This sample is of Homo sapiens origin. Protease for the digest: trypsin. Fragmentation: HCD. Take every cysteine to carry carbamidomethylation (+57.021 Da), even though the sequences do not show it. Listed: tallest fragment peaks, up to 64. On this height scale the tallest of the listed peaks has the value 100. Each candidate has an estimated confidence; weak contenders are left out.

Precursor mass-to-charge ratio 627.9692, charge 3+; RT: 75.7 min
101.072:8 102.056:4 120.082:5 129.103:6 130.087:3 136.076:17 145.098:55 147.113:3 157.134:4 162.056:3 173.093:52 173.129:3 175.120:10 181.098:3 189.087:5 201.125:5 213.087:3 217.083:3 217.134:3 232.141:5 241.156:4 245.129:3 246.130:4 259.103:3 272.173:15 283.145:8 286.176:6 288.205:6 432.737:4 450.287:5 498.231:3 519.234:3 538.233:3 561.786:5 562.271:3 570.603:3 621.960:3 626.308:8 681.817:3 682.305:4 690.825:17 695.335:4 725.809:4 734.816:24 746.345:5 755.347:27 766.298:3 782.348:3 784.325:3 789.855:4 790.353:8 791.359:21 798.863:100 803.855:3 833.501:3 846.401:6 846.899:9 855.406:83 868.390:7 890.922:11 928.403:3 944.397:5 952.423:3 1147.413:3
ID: TALSEEEEEEREFRK (0.99)
Modified residues: none; Monoisotopic mass: 1880.8752 Da; Precursor mass error: +5.6 ppm; Explained intensity: 71%; Backbone bonds with an ion: 11 of 14; Source protein: Midasin (MDN1, Q9NU22); Location: 3562-3576; Observed mass: 1880.886 Da
Annotation: {"y(1)": 147.11, "y(3)": 450.29, "y(6)^2": 432.74, "y(8)^2": 561.79, "y(9)^2": 626.31, "y(10)^2": 690.83, "y(11)^2": 755.35, "y(12)^2": 798.86, "y(13)^2": 855.41, "y(13)^3": 570.60, "y(14)^2": 890.92, "b(2)": 173.09, "b(3)": 286.18, "b(13)^2": 790.35, "b(14)^2": 868.39, "y(1)-H2O": 129.10, "y(1)-NH3": 130.09, "y(3)-NH3^2": 217.13, "y(10)-H2O^2": 681.82, "y(10)-NH3^2": 682.31, "y(11)-H2O^2": 746.35, "y(12)-H2O^2": 789.86, "y(13)-H2O^2": 846.40, "y(13)-NH3^2": 846.90, "a(2)": 145.10, "p-H2O^3": 621.96, "internal-LS-CO": 173.13, "internal-SE-CO": 189.09, "internal-LS": 201.13, "internal-SE": 217.08, "E immonium": 102.06, "F immonium": 120.08}